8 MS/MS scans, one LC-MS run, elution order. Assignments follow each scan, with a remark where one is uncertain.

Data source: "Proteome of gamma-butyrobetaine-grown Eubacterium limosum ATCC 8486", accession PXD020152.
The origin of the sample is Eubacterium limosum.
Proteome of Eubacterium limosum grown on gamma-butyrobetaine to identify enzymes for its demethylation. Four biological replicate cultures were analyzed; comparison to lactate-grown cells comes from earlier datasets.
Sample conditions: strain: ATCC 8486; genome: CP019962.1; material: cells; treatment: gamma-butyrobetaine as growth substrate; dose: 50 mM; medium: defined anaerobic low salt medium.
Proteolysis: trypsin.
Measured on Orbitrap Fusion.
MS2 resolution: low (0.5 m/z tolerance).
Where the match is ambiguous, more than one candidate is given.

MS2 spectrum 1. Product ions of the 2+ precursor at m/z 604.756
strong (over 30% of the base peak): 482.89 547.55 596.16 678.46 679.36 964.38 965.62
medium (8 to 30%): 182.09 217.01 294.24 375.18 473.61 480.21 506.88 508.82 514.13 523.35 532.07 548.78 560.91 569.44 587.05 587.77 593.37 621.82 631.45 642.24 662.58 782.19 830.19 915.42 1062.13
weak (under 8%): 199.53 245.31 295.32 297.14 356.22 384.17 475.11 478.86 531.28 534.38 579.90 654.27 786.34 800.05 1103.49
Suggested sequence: DEN(deam)GNPTGEFK
Certainty: 90%
Runners-up: DENGN(deam)PTGEFK, 5%
Same sequence; the site is what is uncertain.
Mods: deamidation on N3; Residues whose order the peaks leave open: N3-N5, P6-T7, F10-K11
Ion assignments (best match): 964.38 y9, 678.46 y6, 596.16 precursor-H2O²⁺, 547.55 y10²⁺, 679.36 y6 M+1, 482.89 y9²⁺, 480.21 y4, 915.42 b9, 294.24 y2, 514.13 b5-NH3, 217.01 a2, 245.31 b2, 531.28 b5, 786.34 b8

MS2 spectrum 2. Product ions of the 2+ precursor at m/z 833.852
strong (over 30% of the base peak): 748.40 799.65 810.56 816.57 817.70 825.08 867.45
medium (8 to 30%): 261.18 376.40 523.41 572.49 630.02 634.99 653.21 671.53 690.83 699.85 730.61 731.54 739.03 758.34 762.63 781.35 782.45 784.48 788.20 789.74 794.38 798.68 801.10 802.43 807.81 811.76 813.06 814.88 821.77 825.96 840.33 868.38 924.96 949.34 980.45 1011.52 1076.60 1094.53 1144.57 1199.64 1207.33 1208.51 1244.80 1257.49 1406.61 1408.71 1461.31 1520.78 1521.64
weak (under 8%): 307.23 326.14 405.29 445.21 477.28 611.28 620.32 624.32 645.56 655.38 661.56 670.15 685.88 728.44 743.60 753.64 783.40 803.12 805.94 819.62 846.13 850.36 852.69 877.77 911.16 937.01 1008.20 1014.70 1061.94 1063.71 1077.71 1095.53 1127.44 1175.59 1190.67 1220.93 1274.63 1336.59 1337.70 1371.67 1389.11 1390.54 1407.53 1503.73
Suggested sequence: ATN(deam)GNNNLGGDDFDNK
Certainty: 60%
Runners-up: ATNGN(deam)NNLGGDDFDNK, 35%
Same sequence; the site is what is uncertain.
Ion assignments (best match): 825.08 precursor-H2O²⁺, 867.45 y8, 810.56 y7, 523.41 y4, 840.33 b9-NH3, 1520.78 b15, 1144.57 b12, 1208.51 y11, 868.38 y8 M+1, 376.40 y3, 1406.61 b14, 980.45 y9, 811.76 y7 M+1, 1521.64 b15 M+1, 1011.52 b11-H2O, 261.18 y2, 798.68 y15²⁺, 1076.60 y10-H2O, 1094.53 y10, 1274.63 b13-NH3, 1190.67 y11-H2O, 620.32 y5-H2O, 1407.53 b14 M+1, 1127.44 b12-NH3, 1095.53 y10 M+1, 850.36 y8-NH3, 1503.73 b15-NH3

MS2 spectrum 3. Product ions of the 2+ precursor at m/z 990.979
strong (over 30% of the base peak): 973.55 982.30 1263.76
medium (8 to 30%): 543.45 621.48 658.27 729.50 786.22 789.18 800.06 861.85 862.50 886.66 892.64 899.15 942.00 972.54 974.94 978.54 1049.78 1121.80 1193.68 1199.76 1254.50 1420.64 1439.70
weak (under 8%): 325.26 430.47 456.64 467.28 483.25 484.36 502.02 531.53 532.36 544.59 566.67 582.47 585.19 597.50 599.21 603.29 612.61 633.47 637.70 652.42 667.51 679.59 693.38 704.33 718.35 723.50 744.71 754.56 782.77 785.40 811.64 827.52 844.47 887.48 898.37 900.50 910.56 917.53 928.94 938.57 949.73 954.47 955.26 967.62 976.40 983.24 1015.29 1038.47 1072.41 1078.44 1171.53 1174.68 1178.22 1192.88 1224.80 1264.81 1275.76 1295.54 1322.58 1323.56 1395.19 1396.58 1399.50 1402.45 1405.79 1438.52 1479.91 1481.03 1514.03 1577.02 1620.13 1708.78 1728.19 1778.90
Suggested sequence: EEKDSEAAQTYAN(deam)VVAVR
Certainty: 99%
Runners-up: none in contention
Mods: deamidation on N13; Residues whose order the peaks leave open: K3-D4, S5-E6, Q9-T10, V14-R18
Ion assignments: 982.30 precursor-H2O²⁺, 1263.76 y12, 543.45 y5, 892.64 y8, 1121.80 y10, 1420.64 b13-H2O, 729.50 y7, 861.85 y16²⁺, 789.18 b7 or y15-H2O²⁺, 658.27 y6, 1479.91 y14, 1264.81 y12 M+1, 718.35 b6, 1481.03 y14 M+1, 544.59 y5 M+1, 1174.68 y11-H2O

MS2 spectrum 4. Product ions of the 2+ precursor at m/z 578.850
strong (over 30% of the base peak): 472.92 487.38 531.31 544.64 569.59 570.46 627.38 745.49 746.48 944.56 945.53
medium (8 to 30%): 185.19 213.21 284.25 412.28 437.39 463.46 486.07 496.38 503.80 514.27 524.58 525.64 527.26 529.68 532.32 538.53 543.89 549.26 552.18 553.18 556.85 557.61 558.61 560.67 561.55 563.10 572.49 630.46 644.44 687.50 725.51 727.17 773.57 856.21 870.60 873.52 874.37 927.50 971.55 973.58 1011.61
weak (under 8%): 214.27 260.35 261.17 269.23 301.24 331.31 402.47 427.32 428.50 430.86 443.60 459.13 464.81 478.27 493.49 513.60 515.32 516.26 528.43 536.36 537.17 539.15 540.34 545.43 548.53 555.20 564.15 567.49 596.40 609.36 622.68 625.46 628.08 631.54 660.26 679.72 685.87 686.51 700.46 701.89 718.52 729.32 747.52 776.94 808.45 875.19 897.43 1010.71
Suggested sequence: VLAQN(deam)GTVIIK
Certainty: 99%
Runners-up: none in contention
Mods: deamidation on N5; Residues whose order the peaks leave open: V1-L2, G6-I9
Ion assignments: 944.56 y9, 472.92 y9²⁺, 745.49 y7, 569.59 precursor-H2O²⁺, 945.53 y9 M+1, 746.48 y7 M+1, 185.19 a2, 630.46 y6, 213.21 b2, 873.52 y8, 284.25 b3, 527.26 b5, 437.39 y8²⁺, 412.28 b4, 528.43 b5 M+1, 260.35 y2, 631.54 y6 M+1, 1010.71 b10

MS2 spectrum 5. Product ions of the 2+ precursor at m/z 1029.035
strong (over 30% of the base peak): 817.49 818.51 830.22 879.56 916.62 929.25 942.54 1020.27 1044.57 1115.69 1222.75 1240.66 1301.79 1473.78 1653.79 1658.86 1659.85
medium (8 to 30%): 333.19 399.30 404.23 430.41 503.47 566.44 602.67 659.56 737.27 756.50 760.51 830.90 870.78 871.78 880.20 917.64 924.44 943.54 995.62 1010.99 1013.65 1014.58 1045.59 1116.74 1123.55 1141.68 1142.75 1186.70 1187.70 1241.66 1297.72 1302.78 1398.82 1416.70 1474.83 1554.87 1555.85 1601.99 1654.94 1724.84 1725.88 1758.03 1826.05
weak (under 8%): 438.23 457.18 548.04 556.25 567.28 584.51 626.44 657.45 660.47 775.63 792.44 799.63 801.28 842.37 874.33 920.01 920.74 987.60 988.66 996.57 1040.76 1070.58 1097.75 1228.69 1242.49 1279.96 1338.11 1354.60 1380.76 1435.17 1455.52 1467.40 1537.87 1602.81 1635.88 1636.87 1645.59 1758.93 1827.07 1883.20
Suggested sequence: TVVVGGAGDN(deam)AAGAVGTGVVATGR
Certainty: 98%
Runners-up: none in contention
Mods: deamidation on N10; Residues whose order the peaks leave open: T1-V2, G6-A7, G18-V19
Ion assignments: 817.49 y9, 1115.69 y13, 1240.66 b15, 1301.79 y15, 1473.78 y17, 1044.57 y12, 916.62 y10, 830.22 y20²⁺, 879.56 y21²⁺, 929.25 y22²⁺, 1020.27 precursor-H2O²⁺, 942.54 b11, 1658.86 y20, 1222.75 b15-H2O, 1659.85 y20 M+1, 818.51 y9 M+1, 1653.79 b20, 659.56 y7, 1302.78 y15 M+1, 1116.74 y13 M+1, 1045.59 y12 M+1, 1013.65 b12, 1186.70 y14, 760.51 y8, 756.50 b9, 1141.68 b14, 1724.84 b21, 924.44 b11-H2O, 503.47 y5, 995.62 b12-H2O, 1474.83 y17 M+1, 1654.94 b20 M+1, 404.23 y4, 1398.82 b17, 1241.66 b15 M+1, 1554.87 b19, 1826.05 b22, 1601.99 y19, 1758.03 y21, 1123.55 b14-H2O, 917.64 y10 M+1, 1142.75 b14 M+1, 1555.85 b19 M+1, 399.30 b4, 943.54 b11 M+1, 1187.70 y14 M+1, 566.44 b7-H2O, 1297.72 b16, 1725.88 b21 M+1, 333.19 y3, 1416.70 y16, 1014.58 b12 M+1, 660.47 y7 M+1, 1827.07 b22 M+1, 1636.87 b20-NH3, 1537.87 b19-NH3, 1602.81 y19 M+1, 987.60 y11, 1635.88 b20-H2O, 792.44 y19-H2O²⁺, 1070.58 b13, 1380.76 b17-H2O, 799.63 y9-H2O, 1097.75 y13-H2O, 1758.93 y21 M+1, 438.23 b5-H2O, 567.28 b7-H2O M+1, 1883.20 b23, 920.01 y22-H2O²⁺

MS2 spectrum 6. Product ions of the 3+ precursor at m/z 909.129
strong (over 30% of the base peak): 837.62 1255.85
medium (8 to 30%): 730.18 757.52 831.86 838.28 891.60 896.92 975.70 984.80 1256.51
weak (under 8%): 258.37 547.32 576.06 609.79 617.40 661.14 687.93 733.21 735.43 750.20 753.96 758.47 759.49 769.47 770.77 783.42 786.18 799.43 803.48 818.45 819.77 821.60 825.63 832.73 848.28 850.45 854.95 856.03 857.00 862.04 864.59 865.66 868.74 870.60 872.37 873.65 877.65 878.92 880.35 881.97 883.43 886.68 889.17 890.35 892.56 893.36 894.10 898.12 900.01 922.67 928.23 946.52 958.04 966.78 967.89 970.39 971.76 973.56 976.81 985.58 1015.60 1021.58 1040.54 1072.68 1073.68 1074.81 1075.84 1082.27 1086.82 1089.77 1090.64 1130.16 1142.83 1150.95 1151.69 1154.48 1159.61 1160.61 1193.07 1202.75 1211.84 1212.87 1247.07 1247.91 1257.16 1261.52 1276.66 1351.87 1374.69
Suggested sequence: TIPIKPEGIADNTNTSSDLPIEDQR via the M+1 peak
Certainty: 98%
Runners-up: none in contention
Mods: none; Residues whose order the peaks leave open: T1-I2, P3-K5, P6-T13, S17-D18, P20-I21, E22-D23, Q24-R25
Ion assignments: 837.62 y23³⁺, 1255.85 y23²⁺, 757.52 y6, 831.86 y23-H2O³⁺ or y23-NH3³⁺, 984.80 b19²⁺, 975.70 b19-H2O²⁺, 1072.68 y9, 1159.61 y10, 758.47 y6 M+1, 928.23 b18²⁺, 1086.82 y20²⁺, 1211.84 b23²⁺, 1160.61 y10 M+1, 1089.77 b21²⁺, 687.93 y12²⁺, 733.21 b14²⁺, 1073.68 y9 M+1, 547.32 y4

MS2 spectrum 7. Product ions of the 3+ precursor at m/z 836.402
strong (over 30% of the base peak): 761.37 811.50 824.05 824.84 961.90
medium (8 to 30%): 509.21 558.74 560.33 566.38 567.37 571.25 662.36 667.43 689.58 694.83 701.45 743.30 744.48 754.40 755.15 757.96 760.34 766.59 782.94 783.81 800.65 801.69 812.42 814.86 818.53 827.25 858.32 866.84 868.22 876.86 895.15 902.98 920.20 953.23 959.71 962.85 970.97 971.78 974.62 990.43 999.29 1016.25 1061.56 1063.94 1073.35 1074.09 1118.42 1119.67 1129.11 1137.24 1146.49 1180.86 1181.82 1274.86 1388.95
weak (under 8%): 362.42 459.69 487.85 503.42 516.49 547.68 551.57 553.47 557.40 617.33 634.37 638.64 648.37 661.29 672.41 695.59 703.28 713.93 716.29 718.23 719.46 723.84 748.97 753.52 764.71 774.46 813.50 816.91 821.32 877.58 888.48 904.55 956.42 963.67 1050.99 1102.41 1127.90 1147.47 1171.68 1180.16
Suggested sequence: TLC(cam)TILADKEEIGSYGSTGM(ox)QSK via the M+2 peak
Certainty: 99%
Runners-up: none in contention
Mods: carbamidomethylation on C3 and oxidation on M20; Residues whose order the peaks leave open: T1-L2, C3-A7, K9-I12, M20-S22
Ion assignments: 811.50 y8, 961.90 b18-H2O²⁺ or b18-NH3²⁺, 566.38 y5, 876.86 b16²⁺, 970.97 b18²⁺, 812.42 y8 M+1, 999.29 b19²⁺, 766.59 b14²⁺, 1146.49 y21²⁺, 694.83 b12²⁺, 754.40 y7, 920.20 b17²⁺, 1118.42 y11, 866.84 y16²⁺, 509.21 y4, 974.62 y9, 567.37 y5 M+1, 667.43 y6, 1061.56 y10, 571.25 b5-H2O, 956.42 y9-H2O, 888.48 b8, 1180.16 b22²⁺, 487.85 y9²⁺

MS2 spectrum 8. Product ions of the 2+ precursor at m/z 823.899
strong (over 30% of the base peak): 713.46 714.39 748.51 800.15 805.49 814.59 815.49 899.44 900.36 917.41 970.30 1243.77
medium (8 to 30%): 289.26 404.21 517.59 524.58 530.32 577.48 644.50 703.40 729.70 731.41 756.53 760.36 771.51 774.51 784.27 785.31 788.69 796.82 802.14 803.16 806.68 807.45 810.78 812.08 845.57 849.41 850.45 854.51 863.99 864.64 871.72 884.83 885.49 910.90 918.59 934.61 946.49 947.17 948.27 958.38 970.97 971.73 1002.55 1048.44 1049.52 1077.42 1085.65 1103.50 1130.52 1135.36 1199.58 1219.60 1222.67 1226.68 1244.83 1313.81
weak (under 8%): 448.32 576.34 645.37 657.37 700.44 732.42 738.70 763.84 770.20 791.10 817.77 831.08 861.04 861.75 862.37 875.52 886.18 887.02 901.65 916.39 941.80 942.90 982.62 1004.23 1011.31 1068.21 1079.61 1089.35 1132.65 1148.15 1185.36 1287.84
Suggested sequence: GYINNWGEPVIN(deam)GGR
Certainty: 98%
Runners-up: none in contention
Mods: deamidation on N12; Residues whose order the peaks leave open: G1-I3, P9-V10, G13-R15
Ion assignments: 814.59 precursor-H2O²⁺, 899.44 y9, 713.46 y7, 1243.77 b11, 714.39 y7 M+1, 805.49 b7, 900.36 y9 M+1, 748.51 b6, 731.41 b6-NH3, 934.61 b8, 404.21 y4, 1244.83 b11 M+1, 1085.65 y10, 289.26 y3, 1130.52 b10, 1313.81 y12, 517.59 y5, 1199.58 y11, 1226.68 b11-NH3, 732.42 b6-NH3 M+1, 657.37 y12²⁺, 916.39 b8-H2O, 448.32 b4